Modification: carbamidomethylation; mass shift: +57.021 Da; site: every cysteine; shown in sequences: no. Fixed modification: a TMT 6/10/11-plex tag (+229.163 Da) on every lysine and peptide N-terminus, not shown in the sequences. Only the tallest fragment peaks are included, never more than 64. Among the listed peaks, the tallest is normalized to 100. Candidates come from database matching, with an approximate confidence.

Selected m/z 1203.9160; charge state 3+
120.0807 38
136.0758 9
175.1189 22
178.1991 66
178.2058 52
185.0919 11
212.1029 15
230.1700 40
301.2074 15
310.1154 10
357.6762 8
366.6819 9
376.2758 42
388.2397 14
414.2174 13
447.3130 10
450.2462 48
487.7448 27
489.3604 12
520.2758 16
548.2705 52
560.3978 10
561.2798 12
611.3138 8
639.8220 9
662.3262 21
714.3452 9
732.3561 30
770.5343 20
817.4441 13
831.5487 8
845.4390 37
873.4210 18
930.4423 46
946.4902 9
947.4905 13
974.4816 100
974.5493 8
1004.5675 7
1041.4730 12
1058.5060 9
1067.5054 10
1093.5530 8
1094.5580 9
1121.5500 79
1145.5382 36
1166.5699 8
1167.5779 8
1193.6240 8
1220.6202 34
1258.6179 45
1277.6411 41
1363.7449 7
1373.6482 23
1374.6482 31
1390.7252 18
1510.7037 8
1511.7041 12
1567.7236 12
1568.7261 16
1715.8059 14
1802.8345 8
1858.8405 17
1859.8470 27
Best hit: ASCPSLEFVGLM[+15.9949]TIGSFGHDLSQGPNPDFQR
Estimated probability: 99%
PTMs: oxidation on M12 | Chemical formula: C155[13C]4H242N41[15N]O50S2 | Monoisotopic mass: 3608.7231 Da | Error: +0.9 ppm | Cleavages seen: 22 of 30 | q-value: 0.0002 | From protein: Pyridoxal phosphate homeostasis protein (Plpbp, Q9Z2Y8) | Location: 170-200
Annotation: b7 = 974.4816, b8 = 1121.5500, b3 = 548.2705, y3 = 450.2462, y8 = 930.4423, y11 = 1258.6179, b10 = 1277.6411, intact tag = 230.1700, Imm-F = 120.0807, b6 = 845.4390, y10 = 1145.5382, b9 = 1220.6202, y25-NH3^2+ = 1374.6482, b5 = 732.3561, y17 13C = 1859.8470, y12 = 1373.6482, y1 = 175.1189, y5 = 662.3262, b11 = 1390.7252, y7 = 873.4210, y17 = 1858.8405, y14 13C = 1568.7261, a3 = 520.2758, internal PN = 212.1029, b1 = 301.2074, b2 = 388.2397, a6 = 817.4441, y14 = 1567.7236, y13 13C = 1511.7041, y9-NH3 = 1041.4730, internal PS = 185.0919, internal GHD = 310.1154, a7 = 946.4902, y9 = 1058.5060, a8 13C = 1094.5580, b5-H2O = 714.3452, a8 = 1093.5530, y13 = 1510.7037

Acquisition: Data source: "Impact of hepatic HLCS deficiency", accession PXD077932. The sample analysed here came from Mus musculus. Experimental condition: run type: fraction series; material: liver; genotype: Hlcs floxed; time: 24 h fasted; tmt mix: eGFP-injected control and iCre-injected Hlcs liver knockout; fraction: 6. The digestion used trypsin. Mass spectrometer Orbitrap Fusion Lumos, fragmentation HCD.